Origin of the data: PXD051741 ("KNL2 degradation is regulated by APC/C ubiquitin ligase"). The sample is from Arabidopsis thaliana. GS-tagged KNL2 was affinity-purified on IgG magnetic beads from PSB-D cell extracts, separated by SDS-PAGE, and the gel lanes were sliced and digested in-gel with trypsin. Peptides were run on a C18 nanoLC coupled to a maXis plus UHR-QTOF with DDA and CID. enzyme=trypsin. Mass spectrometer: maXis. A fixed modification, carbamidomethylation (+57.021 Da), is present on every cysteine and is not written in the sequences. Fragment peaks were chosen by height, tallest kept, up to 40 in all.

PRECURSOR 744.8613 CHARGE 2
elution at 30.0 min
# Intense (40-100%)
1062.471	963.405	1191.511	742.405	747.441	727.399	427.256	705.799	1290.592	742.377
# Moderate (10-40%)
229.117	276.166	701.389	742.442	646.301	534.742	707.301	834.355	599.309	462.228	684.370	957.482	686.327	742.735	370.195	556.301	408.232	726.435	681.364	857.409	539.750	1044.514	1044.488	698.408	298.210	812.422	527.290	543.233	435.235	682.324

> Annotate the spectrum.
276.17 → y2+
298.21 → b3+
427.26 → b4+
462.23 → y4+
686.33 → y12-H2O++
834.36 → y7+
963.41 → y8+
1062.47 → y9+
1191.51 → y10+
1290.59 → y11+

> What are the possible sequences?
VVVEVEQEDADTR
Probability: 0.99

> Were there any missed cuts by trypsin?
None present.